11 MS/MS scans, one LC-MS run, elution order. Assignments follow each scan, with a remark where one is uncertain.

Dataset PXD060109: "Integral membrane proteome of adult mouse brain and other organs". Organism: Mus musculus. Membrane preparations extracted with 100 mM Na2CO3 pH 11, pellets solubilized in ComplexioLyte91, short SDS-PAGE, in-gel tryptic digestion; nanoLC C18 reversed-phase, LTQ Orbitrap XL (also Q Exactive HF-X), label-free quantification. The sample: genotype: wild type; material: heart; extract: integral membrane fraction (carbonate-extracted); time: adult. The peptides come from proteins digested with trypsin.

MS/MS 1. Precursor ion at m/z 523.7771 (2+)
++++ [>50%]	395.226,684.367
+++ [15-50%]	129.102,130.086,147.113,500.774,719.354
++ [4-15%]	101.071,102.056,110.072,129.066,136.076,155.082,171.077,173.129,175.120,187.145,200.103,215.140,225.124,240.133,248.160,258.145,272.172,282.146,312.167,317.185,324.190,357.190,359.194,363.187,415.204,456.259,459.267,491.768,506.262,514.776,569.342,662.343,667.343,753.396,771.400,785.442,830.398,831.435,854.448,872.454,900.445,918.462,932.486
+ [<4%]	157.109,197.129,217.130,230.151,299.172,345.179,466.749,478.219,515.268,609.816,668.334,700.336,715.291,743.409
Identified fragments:
- 147.113: y1
- 363.187: y3
- 478.219: y4
- 357.190: b3
- 456.259: b4
- 569.342: b5
- 684.367: b6
- 771.400: b7
- 900.445: b8
- 129.102: y1-H2O
- 130.086: y1-NH3
- 258.145: y2-H2O
- 345.179: y3-H2O
- 667.343: b6-NH3
- 753.396: b7-H2O
- 743.409: a7
- 872.454: a8
- 514.776: p-H2O^2
- 515.268: p-NH3^2
- 102.056: E immonium
First choice: RAEVLDST(fo)K - 80%; or RAEVLDS(fo)TK - 10%
The doubt is over which residue is modified.
Taxon: Mus musculus

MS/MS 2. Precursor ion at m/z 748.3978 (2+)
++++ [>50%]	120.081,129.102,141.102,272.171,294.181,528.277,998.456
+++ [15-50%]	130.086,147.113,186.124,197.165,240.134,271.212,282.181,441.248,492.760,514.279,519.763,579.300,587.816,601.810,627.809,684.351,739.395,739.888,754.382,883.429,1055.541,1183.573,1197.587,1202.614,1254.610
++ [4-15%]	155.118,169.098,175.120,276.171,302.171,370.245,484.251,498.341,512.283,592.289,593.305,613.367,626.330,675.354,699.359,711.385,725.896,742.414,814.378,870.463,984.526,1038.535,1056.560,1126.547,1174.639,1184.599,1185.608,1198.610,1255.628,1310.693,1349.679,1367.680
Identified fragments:
- 147.113: y1
- 294.181: y2
- 441.248: y3
- 512.283: y4
- 626.330: y5
- 754.382: y7
- 883.429: y8
- 998.456: y9
- 1183.573: y10
- 592.289: y10^2
- 1254.610: y11
- 627.809: y11^2
- 1367.680: y12
- 684.351: y12^2
- 498.341: b4
- 613.367: b5
- 742.414: b6
- 870.463: b8
- 492.760: b9^2
- 1055.541: b10
- 528.277: b10^2
- 1202.614: b11
- 601.810: b11^2
- 1349.679: b12
- 129.102: y1-H2O
- 130.086: y1-NH3
- 276.171: y2-H2O
- 484.251: b9-NH3^2
- 519.763: b10-NH3^2
- 1184.599: b11-H2O
- 593.305: b11-NH3^2
- 739.395: p-H2O^2
- 739.888: p-NH3^2
- 370.245: int IAK(cam)
- 120.081: F immonium
- 1185.608: b11-H2O+i
First choice: KIAK(cam)DEGANAFFK - 50%; or K(cam)IAKDEGANAFFK - 15%
The doubt is over which residue is modified.

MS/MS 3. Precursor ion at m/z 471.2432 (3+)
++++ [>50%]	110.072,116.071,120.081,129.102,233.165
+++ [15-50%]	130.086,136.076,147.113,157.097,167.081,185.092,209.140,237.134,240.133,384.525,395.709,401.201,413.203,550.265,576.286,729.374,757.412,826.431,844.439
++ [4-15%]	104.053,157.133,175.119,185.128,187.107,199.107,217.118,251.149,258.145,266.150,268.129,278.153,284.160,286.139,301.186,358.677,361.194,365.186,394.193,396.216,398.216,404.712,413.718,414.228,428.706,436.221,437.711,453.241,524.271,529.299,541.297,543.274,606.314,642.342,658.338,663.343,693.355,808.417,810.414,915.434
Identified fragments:
- 147.113: y1
- 278.153: y2
- 365.186: y3
- 436.221: y4
- 550.265: y5
- 663.343: y6
- 915.434: y8
- 576.286: y10^2
- 384.525: y10^3
- 398.216: b3
- 524.271: b9^2
- 129.102: y1-H2O
- 130.086: y1-NH3
- 844.439: b7-H2O
- 233.165: a2
- 104.053: M immonium
- 110.072: H immonium
- 120.081: F immonium
First choice: FIHVS(fo)HLNASMK - 85%
Modifications: formylation on S5
Mass error: -0.0 ppm
Matched intensity: 41%
Backbone bonds with an ion: 9 of 11
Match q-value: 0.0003
Taxon: Mus musculus

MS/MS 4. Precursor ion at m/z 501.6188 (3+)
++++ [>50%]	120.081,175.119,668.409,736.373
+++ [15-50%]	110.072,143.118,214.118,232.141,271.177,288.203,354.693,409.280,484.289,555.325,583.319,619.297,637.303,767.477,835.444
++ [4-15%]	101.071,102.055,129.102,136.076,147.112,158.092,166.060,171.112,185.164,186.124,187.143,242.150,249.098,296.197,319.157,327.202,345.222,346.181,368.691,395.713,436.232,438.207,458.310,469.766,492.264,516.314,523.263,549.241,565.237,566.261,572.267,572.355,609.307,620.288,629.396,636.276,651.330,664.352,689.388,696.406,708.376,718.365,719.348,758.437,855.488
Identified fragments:
- 175.119: y1
- 232.141: y2
- 345.222: y3
- 458.310: y4
- 555.325: y5
- 668.409: y6
- 767.477: y7
- 171.112: b2
- 436.232: b4
- 523.263: b5
- 637.303: b6
- 319.157: b6^2
- 736.373: b7
- 368.691: b7^2
- 835.444: b8
- 158.092: y1-NH3
- 619.297: b6-H2O
- 718.365: b7-H2O
- 719.348: b7-NH3
- 143.118: a2
- 271.177: a3
- 609.307: a6
- 708.376: a7
- 186.124: int NV-CO
- 214.118: int NV
- 438.207: int HSNV
- 101.071: Q immonium
- 110.072: H immonium
First choice: AVQHSNVVIN(-nh3)LIGR - 70%

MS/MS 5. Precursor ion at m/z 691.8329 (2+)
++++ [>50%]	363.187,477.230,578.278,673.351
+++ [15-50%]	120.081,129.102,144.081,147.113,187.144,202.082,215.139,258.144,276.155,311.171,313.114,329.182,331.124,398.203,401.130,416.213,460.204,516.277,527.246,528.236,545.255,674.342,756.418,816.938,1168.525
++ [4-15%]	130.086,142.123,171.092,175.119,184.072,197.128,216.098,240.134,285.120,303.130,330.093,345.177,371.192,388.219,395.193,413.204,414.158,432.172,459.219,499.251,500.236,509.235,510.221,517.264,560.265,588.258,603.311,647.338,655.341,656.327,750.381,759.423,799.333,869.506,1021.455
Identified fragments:
- 147.113: y1
- 516.277: y5
- 603.311: y6
- 750.381: y7
- 1021.455: y10
- 1168.525: y11
- 215.139: b2
- 459.219: b4
- 129.102: y1-H2O
- 130.086: y1-NH3
- 499.251: y5-NH3
- 197.128: b2-H2O
- 187.144: a2
- 120.081: F immonium
First choice: LTFD(-h2o)SSFSPNTGK - 65%; or LTFDS(-h2o)SFSPNTGK - 15%; or LTFDSS(-h2o)FSPNTGK - 10%
The doubt is over which residue is modified.
Taxon: Mus musculus

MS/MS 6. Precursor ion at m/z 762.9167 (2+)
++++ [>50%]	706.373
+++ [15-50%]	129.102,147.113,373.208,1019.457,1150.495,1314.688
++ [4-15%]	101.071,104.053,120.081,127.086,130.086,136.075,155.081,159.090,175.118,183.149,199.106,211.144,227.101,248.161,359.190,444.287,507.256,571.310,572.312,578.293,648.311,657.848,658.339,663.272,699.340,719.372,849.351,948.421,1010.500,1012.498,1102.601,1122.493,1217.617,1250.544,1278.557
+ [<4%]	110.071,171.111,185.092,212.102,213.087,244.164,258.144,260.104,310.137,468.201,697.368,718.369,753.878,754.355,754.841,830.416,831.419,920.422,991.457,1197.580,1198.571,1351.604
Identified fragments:
- 175.118: y1
- 444.287: y4
- 1102.601: y10
- 1217.617: y11
- 1314.688: y12
- 657.848: y12^2
- 706.373: y13^2
- 211.144: b2
- 697.368: y13-H2O^2
- 183.149: a2
- 310.137: int PPD
First choice: IPPDS(fo)ETTLVLVGR - 20%; or IPPDSET(fo)TLVLVGR - 10%; or IPPDSETT(fo)LVLVGR - 10%
The doubt is over which residue is modified.

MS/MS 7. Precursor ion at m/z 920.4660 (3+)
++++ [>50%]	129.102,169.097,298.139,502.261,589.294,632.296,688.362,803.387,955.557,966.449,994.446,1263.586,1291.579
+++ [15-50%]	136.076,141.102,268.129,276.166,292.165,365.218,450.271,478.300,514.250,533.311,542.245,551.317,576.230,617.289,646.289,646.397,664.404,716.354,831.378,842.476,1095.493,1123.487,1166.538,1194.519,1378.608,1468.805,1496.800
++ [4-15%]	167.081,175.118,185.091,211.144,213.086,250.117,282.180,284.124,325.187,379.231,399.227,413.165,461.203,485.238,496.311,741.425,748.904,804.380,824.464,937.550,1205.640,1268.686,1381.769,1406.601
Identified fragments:
- 175.118: y1
- 276.166: y2
- 502.261: y4
- 589.294: y5
- 688.362: y6
- 803.387: y7
- 966.449: y8
- 1095.493: y9
- 1166.538: y10
- 1263.586: y11
- 632.296: y11^2
- 1378.608: y12
- 292.165: b2
- 741.425: b7
- 842.476: b8
- 955.557: b9
- 1268.686: b12
- 1381.769: b13
- 1496.800: b14
- 748.904: b14^2
- 485.238: y4-NH3
- 824.464: b8-H2O
- 937.550: b9-H2O
- 1468.805: a14
- 141.102: int PA-CO
- 167.081: int SP-H2O
- 169.097: int PA
- 185.091: int SP
- 211.144: int PL
- 213.086: int PS(fo)
- 282.180: int APL
- 284.124: int DPA
- 298.139: int PAE
- 379.231: int PAPL
- 413.165: int DPAE
- 450.271: int PAPLA
- 461.203: int PAEY
- 496.311: int PLATL
- 542.245: int PS(fo)TLD
- 551.317: int PAPLAT
- 576.230: int PAEYD
- 136.076: Y immonium
First choice: YKPAPLATLPS(fo)TLDPAEYDVSPETR - 55%; or YKPAPLATLPST(fo)LDPAEYDVSPETR - 30%
The doubt is over which residue is modified.
Taxon: Mus musculus

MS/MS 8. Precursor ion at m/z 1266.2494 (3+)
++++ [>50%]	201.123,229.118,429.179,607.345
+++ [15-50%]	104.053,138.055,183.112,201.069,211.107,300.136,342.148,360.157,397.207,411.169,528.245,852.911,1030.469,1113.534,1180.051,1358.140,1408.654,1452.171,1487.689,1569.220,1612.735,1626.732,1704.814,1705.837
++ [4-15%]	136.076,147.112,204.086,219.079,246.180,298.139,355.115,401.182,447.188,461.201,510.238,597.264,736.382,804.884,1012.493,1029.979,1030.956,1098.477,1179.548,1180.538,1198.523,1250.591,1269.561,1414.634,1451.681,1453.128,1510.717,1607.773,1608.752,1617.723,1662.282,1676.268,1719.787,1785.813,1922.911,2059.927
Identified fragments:
- 147.112: y1
- 246.180: y2
- 607.345: y5
- 736.382: y6
- 1012.493: y8
- 1113.534: y9
- 1250.591: y10
- 1510.717: y12
- 1607.773: y13
- 1704.814: y14
- 852.911: y14^2
- 1029.979: y17^2
- 1179.548: y19^2
- 1451.681: y24^2
- 229.118: b2
- 360.157: b3
- 447.188: b4
- 211.107: b2-H2O
- 342.148: b3-H2O
- 429.179: b4-H2O
- 528.245: b5-H2O
- 1719.787: b15-NH3
- 201.123: a2
- 201.069: int MS-H2O
- 219.079: int MS
- 355.115: int HGC(cam)
- 104.053: M immonium
- 136.076: Y immonium
- 1180.051: y19^2+i
- 1452.171: y24^2+i
First choice: EVMSVP(ox)YASTNLEWLHGC(cam)PPPYHTFEEPTYVK selected as M+2 - 80%; or EVM(ox)SVPYASTN(deam)LEWLHGC(cam)PPPYHTFEEPTYVK selected as M+1 - 10%
Taxon: Mus musculus

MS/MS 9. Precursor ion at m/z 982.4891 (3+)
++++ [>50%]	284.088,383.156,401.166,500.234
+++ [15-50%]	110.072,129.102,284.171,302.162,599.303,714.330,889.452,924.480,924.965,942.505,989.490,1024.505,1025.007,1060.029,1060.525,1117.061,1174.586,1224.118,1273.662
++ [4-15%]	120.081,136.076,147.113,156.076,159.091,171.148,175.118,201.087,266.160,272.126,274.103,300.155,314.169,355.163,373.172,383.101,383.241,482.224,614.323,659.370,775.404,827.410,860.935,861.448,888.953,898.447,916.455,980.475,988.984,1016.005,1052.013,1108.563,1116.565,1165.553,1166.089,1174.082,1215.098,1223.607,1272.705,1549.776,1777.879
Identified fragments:
- 147.113: y1
- 284.171: y2
- 383.241: y3
- 942.505: y8
- 1272.705: y11
- 888.953: y16^2
- 924.480: y17^2
- 988.984: y18^2
- 1024.505: y19^2
- 1060.029: y20^2
- 1116.565: y21^2
- 1174.082: y22^2
- 1223.607: y23^2
- 401.166: b4
- 500.234: b5
- 599.303: b6
- 714.330: b7
- 827.410: b8
- 898.447: b9
- 129.102: y1-H2O
- 266.160: y2-H2O
- 980.475: y18-NH3^2
- 1016.005: y19-NH3^2
- 1165.553: y22-NH3^2
- 1215.098: y23-NH3^2
- 284.088: b3-H2O
- 383.156: b4-H2O
- 482.224: b5-H2O
- 274.103: a3
- 373.172: a4
- 201.087: int AE
- 272.126: int AAE
- 300.155: int DLA
- 314.169: int VVD
- 110.072: H immonium
- 120.081: F immonium
- 136.076: Y immonium
- 1025.007: y19^2+i
First choice: (fo)-EGSVVVDLAAEAGGNFETTKPGELYVHK - 75%; or EGS(fo)VVVDLAAEAGGNFETTKPGELYVHK - 10%
The doubt is over which residue is modified.
Taxon: Mus musculus

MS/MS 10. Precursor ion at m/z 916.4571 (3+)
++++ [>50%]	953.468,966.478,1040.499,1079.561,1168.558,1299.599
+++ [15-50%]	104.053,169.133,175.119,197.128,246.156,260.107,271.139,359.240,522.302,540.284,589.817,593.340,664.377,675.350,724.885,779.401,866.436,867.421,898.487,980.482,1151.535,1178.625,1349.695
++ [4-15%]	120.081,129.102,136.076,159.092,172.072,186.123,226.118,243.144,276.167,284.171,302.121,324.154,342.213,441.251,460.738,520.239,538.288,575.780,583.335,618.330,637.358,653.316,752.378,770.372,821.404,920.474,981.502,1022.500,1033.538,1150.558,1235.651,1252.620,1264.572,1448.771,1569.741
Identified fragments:
- 175.119: y1
- 246.156: y2
- 359.240: y3
- 522.302: y4
- 593.340: y5
- 664.377: y6
- 779.401: y7
- 866.436: y8
- 953.468: y9
- 1040.499: y10
- 1168.558: y11
- 1299.599: y12
- 1569.741: y15
- 197.128: b2
- 637.358: b6
- 752.378: b7
- 966.478: b9
- 1079.561: b10
- 1178.625: b11
- 1235.651: b12
- 1349.695: b13
- 1448.771: b14
- 342.213: y3-NH3
- 1150.558: y11-H2O
- 1151.535: y11-NH3
- 575.780: y11-H2O^2
- 276.167: b3-H2O
- 169.133: a2
- 172.072: int GN
- 260.107: int MQ
- 271.139: int VGN
- 324.154: int PPE
- 538.288: int PPETI
- 653.316: int PPETID
- 104.053: M immonium
- 136.076: Y immonium
First choice: VPPETIDS(fo)VIVGNVMQSSSDAAYLAR - 80%

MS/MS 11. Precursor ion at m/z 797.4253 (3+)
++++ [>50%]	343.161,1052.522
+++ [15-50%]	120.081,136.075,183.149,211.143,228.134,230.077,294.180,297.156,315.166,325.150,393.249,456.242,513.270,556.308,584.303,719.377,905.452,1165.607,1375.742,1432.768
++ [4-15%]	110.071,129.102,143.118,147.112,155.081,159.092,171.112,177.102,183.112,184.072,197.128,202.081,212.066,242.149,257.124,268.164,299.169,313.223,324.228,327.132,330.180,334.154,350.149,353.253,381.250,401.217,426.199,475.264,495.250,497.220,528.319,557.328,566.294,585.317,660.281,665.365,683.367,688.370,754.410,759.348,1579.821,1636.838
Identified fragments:
- 147.112: y1
- 294.180: y2
- 393.249: y3
- 197.128: y3^2
- 556.308: y4
- 719.377: y5
- 905.452: y6
- 1052.522: y7
- 1165.607: y8
- 1375.742: y10
- 688.370: y10^2
- 1432.768: y11
- 1579.821: y12
- 1636.838: y13
- 230.077: b2
- 343.161: b3
- 456.242: b4
- 513.270: b5
- 584.303: b6
- 683.367: b7
- 754.410: b8
- 129.102: y1-H2O
- 212.066: b2-H2O
- 325.150: b3-H2O
- 495.250: b5-H2O
- 566.294: b6-H2O
- 665.365: b7-H2O
- 202.081: a2
- 315.166: a3
- 143.118: int LG-CO
- 155.081: int GP
- 171.112: int LG
- 183.149: int PL-CO
- 211.143: int PL
- 228.134: int GAV
- 242.149: int LGA
- 268.164: int GPL
- 299.169: int GAVA
- 324.228: int PLI
- 327.132: int YY
- 334.154: int FW
- 350.149: int WY
- 381.250: int GPLI
- 426.199: int YYV
- 497.220: int FWY
- 660.281: int FWYY
- 120.081: F immonium
- 136.075: Y immonium
- 159.092: W immonium
First choice: (fo)-NSLLGAVAGFGPLIFWYYVFK - 85%; or NS(fo)LLGAVAGFGPLIFWYYVFK - 5%
The doubt is over which residue is modified.
Modifications: formylation on the N-terminus
Mass error: +1.3 ppm
Matched intensity: 88%
Backbone bonds with an ion: 18 of 20
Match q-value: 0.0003
Taxon: Mus musculus